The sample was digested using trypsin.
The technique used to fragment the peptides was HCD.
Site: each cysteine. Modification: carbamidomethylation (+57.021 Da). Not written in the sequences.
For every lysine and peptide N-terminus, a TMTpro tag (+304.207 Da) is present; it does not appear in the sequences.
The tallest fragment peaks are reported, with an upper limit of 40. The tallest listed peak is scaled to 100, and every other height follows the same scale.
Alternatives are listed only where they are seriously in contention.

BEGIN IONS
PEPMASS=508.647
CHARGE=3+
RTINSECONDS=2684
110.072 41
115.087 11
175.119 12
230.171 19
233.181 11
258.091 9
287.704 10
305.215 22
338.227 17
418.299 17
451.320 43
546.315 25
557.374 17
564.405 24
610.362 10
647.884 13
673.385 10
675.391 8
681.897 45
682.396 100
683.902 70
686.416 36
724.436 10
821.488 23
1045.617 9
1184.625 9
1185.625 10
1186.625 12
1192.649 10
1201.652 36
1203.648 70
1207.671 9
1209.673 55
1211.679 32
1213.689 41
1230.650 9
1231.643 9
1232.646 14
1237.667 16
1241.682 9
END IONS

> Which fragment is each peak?
451.320,y(1) +K
564.405,y(2) +L
724.436,y(3) +C
821.488,y(4) +P
418.299,b(1) +I
287.704,b(2)^2 +R
557.374,b(2)-NH3
686.416,b(3)-NH3
305.215,intact tag

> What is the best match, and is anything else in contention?
1. IREPCLK: 99%

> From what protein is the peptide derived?
Dynamin-1 (DNM1, Q05193, Homo sapiens), residues 420 to 426.